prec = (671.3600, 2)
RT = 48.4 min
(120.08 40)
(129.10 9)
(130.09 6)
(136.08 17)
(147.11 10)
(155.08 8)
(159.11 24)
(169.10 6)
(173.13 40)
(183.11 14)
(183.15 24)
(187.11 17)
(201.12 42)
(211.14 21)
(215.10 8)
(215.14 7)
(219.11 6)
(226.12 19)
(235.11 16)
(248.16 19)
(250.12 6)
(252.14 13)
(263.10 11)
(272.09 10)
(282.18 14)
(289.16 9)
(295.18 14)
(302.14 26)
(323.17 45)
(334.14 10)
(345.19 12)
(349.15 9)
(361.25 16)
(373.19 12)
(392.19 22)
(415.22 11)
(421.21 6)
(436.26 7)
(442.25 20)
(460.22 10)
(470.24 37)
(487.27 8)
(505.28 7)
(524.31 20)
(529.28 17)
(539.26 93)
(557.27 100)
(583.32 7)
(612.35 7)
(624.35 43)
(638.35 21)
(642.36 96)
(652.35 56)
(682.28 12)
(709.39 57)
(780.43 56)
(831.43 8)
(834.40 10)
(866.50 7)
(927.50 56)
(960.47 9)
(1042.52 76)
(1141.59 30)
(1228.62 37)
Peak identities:
y1 +K 147.11
y2 +T 248.16
y3 +L 361.25
y4 +Y 524.31
y5 +N 638.35
y6 +A 709.39
y7 +A 780.43
y8 +F 927.50
y9 +D 1042.52
y10 +V 1141.59
y11 +S 1228.62
b2 +IS 201.12
b4 +VD 415.22
y1-H2O 129.10
y1-NH3 130.09
b2-H2O 183.11
b3-H2O 282.18
a2 173.13
internal SVD 302.14
internal DFA 334.14
internal ANY 349.15
immonium F 120.08
immonium Y 136.08
Best match: ISVDFAANYLTK
Confidence in the match: very high
Modifications: none
Theoretical neutral mass: 1340.6976 Da
Precursor error: +5.8 ppm
Share of listed intensity explained: 42%
Protein match: Podocan (PODN, Q7Z5L7)
Organism: Homo sapiens
Residues whose order the peaks leave open: none

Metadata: Organism of origin: Homo sapiens. For these spectra the fragmentation method was HCD.